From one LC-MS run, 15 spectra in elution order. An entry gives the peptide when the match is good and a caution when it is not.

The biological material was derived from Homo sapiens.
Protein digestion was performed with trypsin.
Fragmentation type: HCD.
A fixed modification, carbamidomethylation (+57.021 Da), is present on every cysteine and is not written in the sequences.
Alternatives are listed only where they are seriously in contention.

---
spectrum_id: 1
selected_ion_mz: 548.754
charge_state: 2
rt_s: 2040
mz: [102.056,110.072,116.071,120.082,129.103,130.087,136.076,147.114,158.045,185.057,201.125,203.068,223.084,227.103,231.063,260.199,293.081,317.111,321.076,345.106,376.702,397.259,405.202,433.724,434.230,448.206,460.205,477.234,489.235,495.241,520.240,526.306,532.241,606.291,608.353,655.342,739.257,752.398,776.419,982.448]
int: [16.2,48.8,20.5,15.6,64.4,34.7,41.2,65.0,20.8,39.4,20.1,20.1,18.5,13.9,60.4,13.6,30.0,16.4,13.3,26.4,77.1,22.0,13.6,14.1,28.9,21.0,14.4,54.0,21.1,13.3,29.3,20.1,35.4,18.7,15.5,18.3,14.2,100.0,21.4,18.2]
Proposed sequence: N[+0.9840]DNPEEHLK [0.99]
PTMs: deamidation on N1
Source protein: Transport and Golgi organization protein 1 homolog (MIA3, Q5JRA6)
Residues: 855-863
Neutral mass: 1095.493 Da
Fragment ions: imm(E) (102.056), imm(H) (110.072), y1-H2O (129.103), y1-NH3 (130.087), y1 (147.114), a2 (203.068), PE internal (227.103), b2 (231.063), y2 (260.199), a3 (317.111), b3 (345.106), y6++ (376.702), y3 (397.259), y7++ (433.724), y4 (526.306), PEEHL internal (606.291), y5 (655.342), y6 (752.398)

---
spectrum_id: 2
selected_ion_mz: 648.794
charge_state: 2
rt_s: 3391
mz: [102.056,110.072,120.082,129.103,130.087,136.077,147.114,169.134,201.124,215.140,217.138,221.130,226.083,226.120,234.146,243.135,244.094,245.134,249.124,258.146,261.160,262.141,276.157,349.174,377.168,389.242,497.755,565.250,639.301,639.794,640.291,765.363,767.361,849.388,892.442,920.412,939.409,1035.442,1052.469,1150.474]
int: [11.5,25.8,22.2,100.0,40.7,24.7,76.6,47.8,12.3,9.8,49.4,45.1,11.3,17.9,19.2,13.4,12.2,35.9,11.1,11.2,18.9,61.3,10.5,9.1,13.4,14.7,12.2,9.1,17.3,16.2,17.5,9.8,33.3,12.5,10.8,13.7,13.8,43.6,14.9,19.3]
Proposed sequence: QDLSSSLTDDSK selected as M+1 [0.90]
PTMs: none
Source protein: Dual E2 ubiquitin-conjugating enzyme/E3 ubiquitin-protein ligase BIRC6 (BIRC6, Q9NR09)
Residues: 3586-3597
Neutral mass: 1295.573 Da (M+1 peak)
Fragment ions: y1-H2O (129.103), y1-NH3 (130.087), y1 (147.114), b2-H2O (226.083), y2 (234.146), b2 (244.094), y3 (349.174), y5 (565.250), precursor-H2O++ (639.301), precursor-NH3++ (639.794), precursor-NH3++ M+1 (640.291), y7 (765.363)

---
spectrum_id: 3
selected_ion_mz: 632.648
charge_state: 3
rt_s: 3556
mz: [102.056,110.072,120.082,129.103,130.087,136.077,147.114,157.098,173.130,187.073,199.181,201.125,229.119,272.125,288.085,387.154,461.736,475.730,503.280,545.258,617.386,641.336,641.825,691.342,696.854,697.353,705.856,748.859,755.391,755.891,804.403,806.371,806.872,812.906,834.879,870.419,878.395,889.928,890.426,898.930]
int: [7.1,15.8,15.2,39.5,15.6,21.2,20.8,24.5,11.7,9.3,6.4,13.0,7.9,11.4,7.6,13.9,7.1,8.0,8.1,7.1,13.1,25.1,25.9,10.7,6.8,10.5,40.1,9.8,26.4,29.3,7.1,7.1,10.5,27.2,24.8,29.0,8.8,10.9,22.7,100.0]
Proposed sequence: VGDDVEFEVSSDRRTGK [0.99]
PTMs: none
Source protein: Cold shock domain-containing protein E1 (CSDE1, O75534)
Residues: 65-81
Neutral mass: 1894.922 Da
Fragment ions: imm(E) (102.056), imm(F) (120.082), a2 (129.103), y1-NH3 (130.087), y1 (147.114), b2 (157.098), VE-CO internal (201.125), VE internal (229.119), b3 (272.125), GDD internal (288.085), b4 (387.154), y9++ (503.280), y5 (617.386), y11++ (641.336), y12-H2O++ (696.854), y12-H2O++ M+1 (697.353), y12++ (705.856), y13++ (755.391), y13++ M+1 (755.891), y14++ (812.906), y15++ (870.419), y16-H2O++ (889.928), y16-H2O++ M+1 (890.426), y16++ (898.930)

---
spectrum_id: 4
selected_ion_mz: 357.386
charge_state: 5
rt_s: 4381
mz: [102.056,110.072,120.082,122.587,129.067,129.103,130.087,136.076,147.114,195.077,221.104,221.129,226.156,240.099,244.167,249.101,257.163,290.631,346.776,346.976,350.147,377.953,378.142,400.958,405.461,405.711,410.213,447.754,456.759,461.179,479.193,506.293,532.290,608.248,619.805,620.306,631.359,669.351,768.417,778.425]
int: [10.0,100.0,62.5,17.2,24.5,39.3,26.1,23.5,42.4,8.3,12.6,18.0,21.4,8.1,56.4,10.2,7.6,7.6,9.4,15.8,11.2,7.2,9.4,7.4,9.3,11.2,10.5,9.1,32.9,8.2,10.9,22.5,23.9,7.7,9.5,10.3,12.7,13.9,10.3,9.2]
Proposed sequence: EQEHTFVFRLDHPK [0.90]
PTMs: none
Source protein: Band 4.1-like protein 5 (EPB41L5, Q9HCM4)
Residues: 294-307
Neutral mass: 1781.894 Da
Fragment ions: a1 (102.056), imm(H) (110.072), imm(F) (120.082), y2++ (122.587), y1-H2O (129.103), y1-NH3 (130.087), y1 (147.114), y2-H2O (226.156), b2-H2O (240.099), y2 (244.167), DHP internal (350.147), y7-H2O++ (447.754), y7++ (456.759), y8++ (506.293), FRLD internal (532.290)

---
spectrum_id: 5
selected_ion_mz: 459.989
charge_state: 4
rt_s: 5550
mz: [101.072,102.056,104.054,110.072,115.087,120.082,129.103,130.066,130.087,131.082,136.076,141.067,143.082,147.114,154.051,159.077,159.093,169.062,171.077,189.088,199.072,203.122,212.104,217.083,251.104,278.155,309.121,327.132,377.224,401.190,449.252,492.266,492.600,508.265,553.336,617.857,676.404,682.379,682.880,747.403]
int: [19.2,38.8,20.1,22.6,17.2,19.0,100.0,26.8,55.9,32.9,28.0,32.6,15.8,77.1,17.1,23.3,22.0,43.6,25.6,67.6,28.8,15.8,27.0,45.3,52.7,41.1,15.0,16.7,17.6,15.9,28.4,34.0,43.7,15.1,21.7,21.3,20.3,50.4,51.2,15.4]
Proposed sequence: EGASEEEIRLSKMVMK [0.90]
PTMs: none
Source protein: Liver carboxylesterase 1 (CES1, P23141)
Residues: 483-498
Neutral mass: 1835.927 Da
Fragment ions: a1 (102.056), imm(M) (104.054), y1-H2O (129.103), y1-NH3 (130.087), y1 (147.114), a2 (159.077), b2-H2O (169.062), y2 (278.155), b4-H2O (327.132), y3 (377.224), y4 (508.265), y9++ (553.336), y10++ (617.857), y11++ (682.379), y11++ M+1 (682.880)

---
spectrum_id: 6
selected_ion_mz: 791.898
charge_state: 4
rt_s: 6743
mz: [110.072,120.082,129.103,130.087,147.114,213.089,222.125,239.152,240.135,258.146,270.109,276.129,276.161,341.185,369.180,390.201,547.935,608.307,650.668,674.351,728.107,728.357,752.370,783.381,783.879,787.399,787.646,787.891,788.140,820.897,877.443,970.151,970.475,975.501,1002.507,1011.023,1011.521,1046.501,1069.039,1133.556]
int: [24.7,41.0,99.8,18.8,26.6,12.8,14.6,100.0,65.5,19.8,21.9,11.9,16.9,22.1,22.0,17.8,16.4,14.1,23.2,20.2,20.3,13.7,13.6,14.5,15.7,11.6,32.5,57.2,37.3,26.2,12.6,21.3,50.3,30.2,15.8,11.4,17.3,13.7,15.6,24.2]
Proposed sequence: QKPDGVFQEDAPVIHQEMIGGLRNN[+0.9840]NEK [0.45] / QKPDGVFQEDAPVIHQEMIGGLRN[+0.9840]NNEK [0.20] / QKPDGVFQEDAPVIHQEMIGGLRNNN[+0.9840]EK [0.20]
Same sequence; the site is what is uncertain.
Source protein: Complement C3 (C3, P01024)
Residues: 1112-1139
Neutral mass: 3163.563 Da
Fragment ions (first sequence): imm(H) (110.072), imm(F) (120.082), y1-H2O (129.103), y1-NH3 (130.087), y1 (147.114), PD internal (213.089), b2-H2O (239.152), b2-NH3 (240.135), y2-H2O (258.146), PDG internal (270.109), y2 (276.161), KPD internal (341.185), PDGV internal (369.180), y3 (390.201), b6-NH3 (608.307), y17+++ (650.668), y18+++ (674.351), y13++ (752.370), precursor-H2O++++ (787.399), precursor-NH3++++ (787.646), precursor-NH3++++ M+1 (787.891), precursor-NH3++++ M+2 (788.140), y14++ (820.897), y15++ (877.443), y26+++ (970.151), y17++ (975.501), y9 (1002.507), y18++ (1011.023), y18++ M+1 (1011.521)

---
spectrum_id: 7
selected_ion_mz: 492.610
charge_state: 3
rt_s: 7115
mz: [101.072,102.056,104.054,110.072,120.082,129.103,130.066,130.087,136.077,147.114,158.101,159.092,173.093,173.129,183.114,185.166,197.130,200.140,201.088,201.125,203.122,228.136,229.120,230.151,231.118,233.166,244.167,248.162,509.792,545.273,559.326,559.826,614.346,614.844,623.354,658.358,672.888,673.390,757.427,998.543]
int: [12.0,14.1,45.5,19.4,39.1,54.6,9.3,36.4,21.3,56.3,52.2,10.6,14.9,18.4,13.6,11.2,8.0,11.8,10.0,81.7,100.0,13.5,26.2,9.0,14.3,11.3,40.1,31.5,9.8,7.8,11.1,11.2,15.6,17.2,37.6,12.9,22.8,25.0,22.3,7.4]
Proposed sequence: MVQVWRDISLTK [0.99]
PTMs: none
Source protein: Galectin-10 (CLC, Q05315)
Residues: 123-134
Neutral mass: 1474.808 Da
Fragment ions: imm(Q) (101.072), imm(M) (104.054), y1-H2O (129.103), y1-NH3 (130.087), y1 (147.114), imm(W) (159.092), IS-CO internal (173.129), IS-H2O internal (183.114), VQ-CO internal (200.140), IS internal (201.125), a2 (203.122), VQ internal (228.136), DI internal (229.120), y2-H2O (230.151), b2 (231.118), y2 (248.162), y8++ (509.792), y9++ (559.326), y9++ M+1 (559.826), y10-H2O++ (614.346), y10-NH3++ (614.844), y10++ (623.354), y11++ (672.888), y11++ M+1 (673.390)

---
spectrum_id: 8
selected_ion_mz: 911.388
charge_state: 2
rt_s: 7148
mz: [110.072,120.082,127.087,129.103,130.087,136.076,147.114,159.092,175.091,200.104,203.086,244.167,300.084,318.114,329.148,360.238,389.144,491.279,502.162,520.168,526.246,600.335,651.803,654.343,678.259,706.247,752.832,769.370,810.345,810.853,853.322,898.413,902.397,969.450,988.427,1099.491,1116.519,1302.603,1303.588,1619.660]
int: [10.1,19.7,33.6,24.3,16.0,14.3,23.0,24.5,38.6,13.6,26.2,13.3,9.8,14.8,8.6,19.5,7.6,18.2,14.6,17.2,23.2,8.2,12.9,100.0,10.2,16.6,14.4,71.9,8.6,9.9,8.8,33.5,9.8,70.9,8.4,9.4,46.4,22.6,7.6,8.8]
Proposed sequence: AMDSDWFAEN[+0.9840]YMGRK [0.99]
PTMs: deamidation on N10
Source protein: Trifunctional enzyme subunit beta, mitochondrial (HADHB, P55084)
Residues: 392-406
Neutral mass: 1820.761 Da
Fragment ions: imm(F) (120.082), y1-H2O (129.103), y1-NH3 (130.087), imm(Y) (136.076), y1 (147.114), imm(W) (159.092), a2 (175.091), b2 (203.086), b3 (318.114), y3 (360.238), y4 (491.279), b5-H2O (502.162), b5 (520.168), y10++ (651.803), y5 (654.343), a6 (678.259), b6 (706.247), y12++ (752.832), y6 (769.370), y13++ (810.345), y13++ M+1 (810.853), b7 (853.322), y7 (898.413), y8 (969.450), y9-NH3 (1099.491), y9 (1116.519), y10 (1302.603)

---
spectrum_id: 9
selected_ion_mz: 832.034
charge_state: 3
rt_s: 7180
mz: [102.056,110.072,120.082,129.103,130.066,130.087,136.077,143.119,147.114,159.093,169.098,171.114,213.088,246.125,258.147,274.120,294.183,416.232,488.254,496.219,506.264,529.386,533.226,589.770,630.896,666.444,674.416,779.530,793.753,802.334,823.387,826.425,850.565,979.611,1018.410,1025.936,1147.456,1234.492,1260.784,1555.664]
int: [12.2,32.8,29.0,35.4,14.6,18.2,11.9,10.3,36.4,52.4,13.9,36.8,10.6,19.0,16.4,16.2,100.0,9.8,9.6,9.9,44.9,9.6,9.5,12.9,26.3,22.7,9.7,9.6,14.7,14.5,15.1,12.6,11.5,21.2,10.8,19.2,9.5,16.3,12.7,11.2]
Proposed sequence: LGSWAETGHPDDEFESETPN[+0.9840]FK [0.90]
PTMs: deamidation on N20
Source protein: Glycine N-acyltransferase-like protein 1 (GLYATL1, Q969I3)
Residues: 149-170
Neutral mass: 2493.080 Da
Fragment ions: imm(E) (102.056), imm(H) (110.072), imm(F) (120.082), y1-H2O (129.103), y1-NH3 (130.087), a2 (143.119), y1 (147.114), imm(W) (159.093), b2 (171.114), PD internal (213.088), SW-CO internal (246.125), b3 (258.147), SW internal (274.120), y2 (294.183), y4-H2O (488.254), y4 (506.264), y7 (823.387), y18++ (1025.936), y13 (1555.664)

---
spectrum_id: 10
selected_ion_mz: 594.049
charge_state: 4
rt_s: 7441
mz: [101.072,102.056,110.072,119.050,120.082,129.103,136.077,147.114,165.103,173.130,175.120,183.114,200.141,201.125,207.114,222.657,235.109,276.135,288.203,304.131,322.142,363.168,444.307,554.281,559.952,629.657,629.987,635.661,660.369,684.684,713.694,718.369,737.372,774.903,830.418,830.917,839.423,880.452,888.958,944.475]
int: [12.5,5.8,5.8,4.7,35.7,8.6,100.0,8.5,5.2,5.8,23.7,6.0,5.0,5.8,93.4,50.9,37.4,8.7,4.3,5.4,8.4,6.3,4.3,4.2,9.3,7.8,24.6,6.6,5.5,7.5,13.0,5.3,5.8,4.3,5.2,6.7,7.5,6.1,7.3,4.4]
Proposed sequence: YASFQVENDQERFLSDLRR [0.99]
PTMs: none
Source protein: Protein transport protein Sec24C (SEC24C, P53992)
Residues: 723-741
Neutral mass: 2372.167 Da
Fragment ions: imm(Q) (101.072), imm(E) (102.056), imm(F) (120.082), imm(Y) (136.077), LS-CO internal (173.130), y1 (175.120), LS-H2O internal (183.114), LS internal (201.125), a2 (207.114), y3++ (222.657), b2 (235.109), FQ internal (276.135), b3-H2O (304.131), b3 (322.142), SFQ internal (363.168), y3 (444.307), y13+++ (559.952), y15+++ (635.661), y10++ (660.369), y16+++ (684.684), y17+++ (713.694), y18+++ (737.372), y12++ (774.903), y13-H2O++ (830.418), y13-NH3++ (830.917), y13++ (839.423), y14-NH3++ (880.452), y14++ (888.958), y15-NH3++ (944.475)

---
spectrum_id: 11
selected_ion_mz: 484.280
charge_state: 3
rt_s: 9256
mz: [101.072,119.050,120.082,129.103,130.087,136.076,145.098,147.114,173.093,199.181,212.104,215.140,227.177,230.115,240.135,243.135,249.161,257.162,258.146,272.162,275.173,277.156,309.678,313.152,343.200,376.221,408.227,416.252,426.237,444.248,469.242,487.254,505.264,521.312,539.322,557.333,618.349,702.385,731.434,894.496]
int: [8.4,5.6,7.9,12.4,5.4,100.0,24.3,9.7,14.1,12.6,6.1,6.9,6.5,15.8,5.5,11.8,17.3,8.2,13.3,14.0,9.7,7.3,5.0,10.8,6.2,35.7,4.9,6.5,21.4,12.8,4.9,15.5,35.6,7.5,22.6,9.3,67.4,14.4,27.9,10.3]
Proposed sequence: TATGLLYIIETQK [0.98]
PTMs: none
Source protein: Intermembrane lipid transfer protein VPS13A (VPS13A, Q96RL7)
Residues: 631-643
Neutral mass: 1449.818 Da
Fragment ions: imm(Q) (101.072), y1-H2O (129.103), y1-NH3 (130.087), imm(Y) (136.076), a2 (145.098), y1 (147.114), b2 (173.093), LL-CO internal (199.181), TQ-H2O internal (212.104), IE-CO internal (215.140), LL internal (227.177), TQ internal (230.115), IE internal (243.135), LY-CO internal (249.161), y2-H2O (257.162), y2-NH3 (258.146), TGL internal (272.162), y2 (275.173), LY internal (277.156), y5++ (309.678), b4-H2O (313.152), ATGL internal (343.200), y3 (376.221), a5 (416.252), b5-H2O (426.237), b5 (444.248), y4-H2O (487.254), y4 (505.264), b6-H2O (539.322), b6 (557.333), y5 (618.349), b7-H2O (702.385), y6 (731.434), y7 (894.496)

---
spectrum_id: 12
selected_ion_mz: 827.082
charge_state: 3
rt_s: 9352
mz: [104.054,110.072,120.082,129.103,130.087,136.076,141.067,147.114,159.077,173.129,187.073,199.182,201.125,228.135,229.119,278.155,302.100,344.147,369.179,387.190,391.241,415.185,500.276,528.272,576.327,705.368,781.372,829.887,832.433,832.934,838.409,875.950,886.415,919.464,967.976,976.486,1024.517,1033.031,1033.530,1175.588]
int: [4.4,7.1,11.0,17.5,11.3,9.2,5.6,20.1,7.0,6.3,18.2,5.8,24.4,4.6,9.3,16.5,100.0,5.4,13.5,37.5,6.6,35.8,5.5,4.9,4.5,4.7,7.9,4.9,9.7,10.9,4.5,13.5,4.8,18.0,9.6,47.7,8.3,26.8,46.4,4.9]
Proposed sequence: ADDIINSSGYRIGPSEVENALMK [0.99]
PTMs: none
Source protein: Acyl-coenzyme A synthetase ACSM2B, mitochondrial (ACSM2B, Q68CK6)
Residues: 462-484
Neutral mass: 2478.224 Da
Fragment ions: imm(M) (104.054), y1-H2O (129.103), y1-NH3 (130.087), imm(Y) (136.076), y1 (147.114), a2 (159.077), b2 (187.073), DI-CO internal (201.125), IN internal (228.135), DI internal (229.119), y2 (278.155), b3 (302.100), DDI internal (344.147), a4 (387.190), y3 (391.241), b4 (415.185), a5 (500.276), b5 (528.272), y6 (705.368), b16-NH3++ (829.887), y15++ (832.433), y15++ M+1 (832.934), b16++ (838.409), y16++ (875.950), y17++ (919.464), y18-NH3++ (967.976), y18++ (976.486), y19-NH3++ (1024.517), y19++ (1033.031), y19++ M+1 (1033.530)

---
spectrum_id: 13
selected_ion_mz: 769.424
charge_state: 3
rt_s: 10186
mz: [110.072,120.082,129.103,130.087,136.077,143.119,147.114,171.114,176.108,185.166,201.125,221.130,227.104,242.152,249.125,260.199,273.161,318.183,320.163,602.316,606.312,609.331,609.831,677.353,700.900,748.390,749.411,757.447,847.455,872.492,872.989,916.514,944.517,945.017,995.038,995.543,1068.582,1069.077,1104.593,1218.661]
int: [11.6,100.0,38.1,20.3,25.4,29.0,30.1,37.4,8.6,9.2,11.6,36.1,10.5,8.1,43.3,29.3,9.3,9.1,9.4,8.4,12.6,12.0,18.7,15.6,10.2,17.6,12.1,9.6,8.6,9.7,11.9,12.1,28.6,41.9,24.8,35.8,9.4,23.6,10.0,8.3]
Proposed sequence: VAFTGSTEIGRVIQVAAGSSN[+0.9840]LK [0.99]
PTMs: deamidation on N21
Source protein: Aldehyde dehydrogenase, mitochondrial (ALDH2, P05091)
Residues: 258-280
Neutral mass: 2305.250 Da
Fragment ions: imm(F) (120.082), y1-H2O (129.103), y1-NH3 (130.087), a2 (143.119), y1 (147.114), b2 (171.114), FT-CO internal (221.130), IQ internal (242.152), FT internal (249.125), y2 (260.199), b3 (318.183), AFT internal (320.163), y6 (606.312), b12++ (609.831), y7 (677.353), y14++ (700.900), y8 (748.390), y15++ (757.447), y9 (847.455), y17++ (872.492), y17++ M+1 (872.989), y19++ (944.517), y19++ M+1 (945.017), y20++ (995.038), y20++ M+1 (995.543), y21++ (1068.582), y21++ M+1 (1069.077), b12 (1218.661)

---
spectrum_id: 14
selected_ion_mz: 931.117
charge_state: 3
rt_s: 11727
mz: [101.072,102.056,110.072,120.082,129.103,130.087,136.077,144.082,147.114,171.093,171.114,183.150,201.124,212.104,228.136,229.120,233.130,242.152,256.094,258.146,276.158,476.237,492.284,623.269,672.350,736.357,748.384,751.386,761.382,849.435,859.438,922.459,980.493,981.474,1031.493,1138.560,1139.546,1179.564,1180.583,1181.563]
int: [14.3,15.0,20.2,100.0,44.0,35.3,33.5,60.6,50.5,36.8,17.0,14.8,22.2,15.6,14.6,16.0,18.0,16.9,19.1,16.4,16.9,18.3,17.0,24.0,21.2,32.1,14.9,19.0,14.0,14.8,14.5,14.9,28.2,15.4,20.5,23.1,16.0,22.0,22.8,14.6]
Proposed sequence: PYGTVTAANSSFLTDGASAMLIM[+15.9949]AEEK [0.90]
PTMs: oxidation on M23
Source protein: Trifunctional enzyme subunit beta, mitochondrial (HADHB, P55084)
Residues: 299-325
Neutral mass: 2790.329 Da
Fragment ions: imm(E) (102.056), imm(F) (120.082), y1-H2O (129.103), y1-NH3 (130.087), imm(Y) (136.077), y1 (147.114), TV internal (201.124), a2 (233.130), y2-H2O (258.146), y2 (276.158), y4 (476.237), y5 (623.269), y6 (736.357), b8 (761.382), y7 (849.435), y8 (980.493), b11-H2O (1031.493), y10 (1138.560)

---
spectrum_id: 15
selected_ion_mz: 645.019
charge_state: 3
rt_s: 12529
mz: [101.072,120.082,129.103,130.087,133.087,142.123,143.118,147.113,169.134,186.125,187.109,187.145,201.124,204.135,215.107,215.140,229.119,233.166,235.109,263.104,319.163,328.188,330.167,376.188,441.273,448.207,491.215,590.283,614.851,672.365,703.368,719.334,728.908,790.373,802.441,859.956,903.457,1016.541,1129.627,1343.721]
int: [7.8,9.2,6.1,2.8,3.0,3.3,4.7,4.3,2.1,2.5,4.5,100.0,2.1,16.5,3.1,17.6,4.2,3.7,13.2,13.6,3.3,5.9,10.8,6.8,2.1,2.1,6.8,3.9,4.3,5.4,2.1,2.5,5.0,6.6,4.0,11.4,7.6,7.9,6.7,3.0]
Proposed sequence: TLDFIDVLLLARDEDGK [0.99]
PTMs: none
Source protein: Ultra-long-chain fatty acid omega-hydroxylase (CYP4F22, Q6NT55)
Residues: 302-318
Neutral mass: 1932.035 Da
Fragment ions: imm(F) (120.082), y1-H2O (129.103), y1-NH3 (130.087), y1 (147.113), y2-H2O (186.125), y2-NH3 (187.109), a2 (187.145), LD-CO internal (201.124), y2 (204.135), b2 (215.140), LD internal (229.119), DF-CO internal (235.109), DF internal (263.104), y3 (319.163), IDV internal (328.188), b3 (330.167), LDF internal (376.188), IDVL internal (441.273), y4 (448.207), DFID internal (491.215), y11++ (614.851), y12++ (672.365), y6 (719.334), y13++ (728.908), y7 (790.373), y14++ (802.441), y15++ (859.956), y8 (903.457), y9 (1016.541), y10 (1129.627), y12 (1343.721)